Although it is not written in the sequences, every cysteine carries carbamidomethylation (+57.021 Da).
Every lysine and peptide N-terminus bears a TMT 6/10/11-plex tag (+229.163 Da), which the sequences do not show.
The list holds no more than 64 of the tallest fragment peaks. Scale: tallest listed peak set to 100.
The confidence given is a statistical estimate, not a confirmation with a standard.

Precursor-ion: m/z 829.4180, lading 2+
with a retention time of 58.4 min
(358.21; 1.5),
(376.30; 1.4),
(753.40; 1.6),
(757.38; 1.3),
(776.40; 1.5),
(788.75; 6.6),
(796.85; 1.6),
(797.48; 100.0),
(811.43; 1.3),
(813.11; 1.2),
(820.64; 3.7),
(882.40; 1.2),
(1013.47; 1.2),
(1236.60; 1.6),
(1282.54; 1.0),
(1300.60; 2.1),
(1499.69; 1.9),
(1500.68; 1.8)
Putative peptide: QTWMNNM(ox)MK [possible] / QTWMNNMM(ox)K [possible]
Source protein: DNA topoisomerase 2-beta (TOP2B, Q02880)
Ion assignments, assuming the first: y1 = 376.30 | b4 = 776.40 | precursor-H2O²⁺ = 820.64 | y8 = 1300.60

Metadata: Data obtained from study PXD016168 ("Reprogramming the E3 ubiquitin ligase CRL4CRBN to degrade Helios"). Taxon: Homo sapiens. Recorded for this sample: run type: fraction series; strain: Jurkat; material: cells; health: T-cell acute lymphoblastic leukemia cell line; time: 4 hours; tmt channels: vehicle (DMSO) x3, ALV1 1 µM, ALV2 1 µM; fraction: 3. Proteolytic enzyme: trypsin. The fragmentation method was CID, and the measurements were made on Orbitrap Fusion Lumos. Expect fragment mass errors of up to 0.5 m/z.